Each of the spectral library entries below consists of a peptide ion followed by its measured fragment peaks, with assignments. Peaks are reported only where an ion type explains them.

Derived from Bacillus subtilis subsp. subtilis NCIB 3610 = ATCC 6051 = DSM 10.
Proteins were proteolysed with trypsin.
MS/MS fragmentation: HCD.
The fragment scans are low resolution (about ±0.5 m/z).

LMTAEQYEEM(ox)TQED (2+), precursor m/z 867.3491
217.16:34.4 = a2
227.14:12.6 = b2-H2O
245.09:100.0 = b2
263.09:11.9 = y2
328.13:14.1 = b3-H2O
346.13:24.7 = b3
373.09:25.4 = y3-H2O
399.22:14.5 = b4-H2O
475.17:15.7 = y4-NH3
492.08:17.3 = y4
546.14:10.5 = b5
639.21:14.4 = y5
674.16:13.6 = b6
819.25:11.4 = b7-H2O
How sure: 99%